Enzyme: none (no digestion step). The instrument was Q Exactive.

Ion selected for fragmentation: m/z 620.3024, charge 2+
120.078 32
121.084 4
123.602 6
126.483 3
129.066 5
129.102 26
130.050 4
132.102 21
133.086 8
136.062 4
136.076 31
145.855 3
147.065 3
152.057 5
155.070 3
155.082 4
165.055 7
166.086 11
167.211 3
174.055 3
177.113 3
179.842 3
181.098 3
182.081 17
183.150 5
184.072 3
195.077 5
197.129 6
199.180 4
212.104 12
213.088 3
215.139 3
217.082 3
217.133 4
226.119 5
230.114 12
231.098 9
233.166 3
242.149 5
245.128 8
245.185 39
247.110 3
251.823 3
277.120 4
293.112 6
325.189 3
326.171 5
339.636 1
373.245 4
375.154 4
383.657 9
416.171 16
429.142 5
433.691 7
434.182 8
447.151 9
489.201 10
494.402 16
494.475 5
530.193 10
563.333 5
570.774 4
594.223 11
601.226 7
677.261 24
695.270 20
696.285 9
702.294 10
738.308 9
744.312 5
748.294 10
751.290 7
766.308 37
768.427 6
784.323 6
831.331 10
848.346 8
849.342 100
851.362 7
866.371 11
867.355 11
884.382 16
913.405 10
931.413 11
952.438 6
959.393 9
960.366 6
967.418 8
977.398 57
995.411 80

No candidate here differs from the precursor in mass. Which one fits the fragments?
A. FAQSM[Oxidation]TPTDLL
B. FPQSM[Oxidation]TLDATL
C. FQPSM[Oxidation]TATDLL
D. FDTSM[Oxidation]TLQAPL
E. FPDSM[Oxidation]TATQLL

E, FPDSM[Oxidation]TATQLL. Ion matches (b and y): 3 for A, 2 for B, 3 for C, 1 for D and 9 for E.

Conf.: very strong, 98%
Fragment assignments:
b8-18 849.342
b9 995.411
b9-18 977.398
y2 245.185
b7 766.308
imm F 120.078
b6-18 677.261
y1 132.102
b6 695.270
internal TQ 230.114
internal TQ-18 212.104
b8 867.355
b9-64 931.413
b5 594.223
b7-18 748.294
a7 738.308
internal PDSM[Oxidation] 447.151
b2 245.128
a9 967.418
internal QL 242.149
a2 217.133
y3 373.245
internal PD 213.088